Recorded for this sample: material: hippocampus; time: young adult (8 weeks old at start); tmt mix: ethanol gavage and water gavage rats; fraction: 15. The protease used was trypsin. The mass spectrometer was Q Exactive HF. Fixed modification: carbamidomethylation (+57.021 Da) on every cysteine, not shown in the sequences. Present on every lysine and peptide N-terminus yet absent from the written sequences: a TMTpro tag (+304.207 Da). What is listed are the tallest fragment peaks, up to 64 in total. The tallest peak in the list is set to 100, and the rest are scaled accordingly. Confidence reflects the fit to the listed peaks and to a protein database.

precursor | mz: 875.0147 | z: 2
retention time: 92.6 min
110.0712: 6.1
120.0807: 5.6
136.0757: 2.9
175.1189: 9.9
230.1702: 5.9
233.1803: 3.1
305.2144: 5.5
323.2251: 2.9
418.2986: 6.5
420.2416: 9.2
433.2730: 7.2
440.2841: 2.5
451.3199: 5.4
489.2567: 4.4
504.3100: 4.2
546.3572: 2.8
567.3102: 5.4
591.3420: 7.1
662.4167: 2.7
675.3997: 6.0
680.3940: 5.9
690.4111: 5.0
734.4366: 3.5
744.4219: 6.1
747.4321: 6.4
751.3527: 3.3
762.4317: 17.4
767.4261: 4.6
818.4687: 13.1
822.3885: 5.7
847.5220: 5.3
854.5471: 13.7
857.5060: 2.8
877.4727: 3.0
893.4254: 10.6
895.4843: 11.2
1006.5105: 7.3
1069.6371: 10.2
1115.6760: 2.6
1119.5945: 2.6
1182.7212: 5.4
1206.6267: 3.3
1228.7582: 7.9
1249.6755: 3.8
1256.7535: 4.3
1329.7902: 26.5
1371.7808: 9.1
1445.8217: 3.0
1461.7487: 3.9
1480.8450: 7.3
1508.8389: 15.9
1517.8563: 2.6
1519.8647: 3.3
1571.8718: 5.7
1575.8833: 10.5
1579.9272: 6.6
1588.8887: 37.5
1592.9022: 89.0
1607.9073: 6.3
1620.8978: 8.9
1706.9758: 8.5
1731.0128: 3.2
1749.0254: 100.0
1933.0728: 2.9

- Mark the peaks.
  175.12 (y1 +R), 854.55 (y8), 1069.64 (y10 +SQ), 1182.72 (y11 +L), 1329.79 (y12 +F), 420.24 (b1 +D), 567.31 (b2 +F), 680.39 (b3 +L), 767.43 (b4 +S), 895.48 (b5 +Q), 1249.68 (b9), 877.47 (b5-H2O), 1749.03 (prec), 120.08 (F immonium), 305.21 (whole tag)

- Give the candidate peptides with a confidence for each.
  DFLSQPSLGLLVR
Reliability: 99%
Alternative assignments: nothing close

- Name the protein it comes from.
  TIAM Rac1 associated GEF 1 (Tiam1, A0ABK0LCY7), residues 931 to 943.

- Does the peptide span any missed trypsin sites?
  No missed sites.

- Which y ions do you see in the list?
  y1, y8, y10, y11 and y12.

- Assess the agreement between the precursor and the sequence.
  m/z calculated: 875.0151. Resulting error: -0.5 ppm.